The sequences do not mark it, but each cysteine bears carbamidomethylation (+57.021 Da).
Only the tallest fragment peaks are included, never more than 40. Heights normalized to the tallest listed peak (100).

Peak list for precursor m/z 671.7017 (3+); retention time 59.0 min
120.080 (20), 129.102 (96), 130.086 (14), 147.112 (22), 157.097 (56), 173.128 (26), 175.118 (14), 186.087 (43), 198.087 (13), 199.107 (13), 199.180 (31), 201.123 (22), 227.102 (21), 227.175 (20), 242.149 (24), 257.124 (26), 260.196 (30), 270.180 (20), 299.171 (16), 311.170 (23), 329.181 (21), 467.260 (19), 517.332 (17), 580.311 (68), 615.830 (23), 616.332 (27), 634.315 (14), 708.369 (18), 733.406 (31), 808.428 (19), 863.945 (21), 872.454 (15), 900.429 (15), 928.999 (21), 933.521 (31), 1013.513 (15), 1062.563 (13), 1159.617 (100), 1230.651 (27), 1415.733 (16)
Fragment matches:
| m/z | ion |
|---|---|
| 147.11 | y1 |
| 260.20 | y2 |
| 517.33 | y4 |
| 733.41 | y6 |
| 933.52 | y8 |
| 467.26 | y8 2+ |
| 1062.56 | y9 |
| 1159.62 | y10 |
| 580.31 | y10 2+ |
| 1230.65 | y11 |
| 615.83 | y11 2+ |
| 1415.73 | y13 |
| 708.37 | y13 2+ |
| 808.43 | y15 2+ |
| 872.45 | y16 2+ |
| 929.00 | y17 2+ |
| 157.10 | b1 |
| 270.18 | b2 |
| 130.09 | y1-NH3 |
| 863.95 | y16-NH3 2+ |
| 129.10 | a1 |
| 173.13 | internal SI-CO |
| 186.09 | internal GQ |
| 199.11 | internal PE-CO |
| 201.12 | internal SI |
| 227.10 | internal PE |
| 242.15 | internal LQ |
| 257.12 | internal GQA |
| 299.17 | internal IGQ |
| 311.17 | internal LQS-H2O |
| 329.18 | internal LQS |
| 616.33 | y11 2+ M+1 |
Plausible peptides:
#1 (carb)-LLQSIGQAPESISEKELK	0.99
Mods: carbamylation on the N-terminus; Elemental formula: C87H149N23O31; Theoretical neutral mass: 2012.0790 Da; Matched intensity: 87%; Bond coverage: 12 of 17; Stretches of unproven order: S4-I5, G6-Q7, S11-I12, S13-E14, K15-E16

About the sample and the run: The sample material stems from Homo sapiens. Sample conditions: clinical group: histologically normal; time: fetal; material: testis; extract: basic reversed-phase peptide fractionation; method: basic reversed-phase fractionation, LTQ Orbitrap Elite; fraction: 12. Digestion was done with trypsin. Precursor fragmentation: HCD.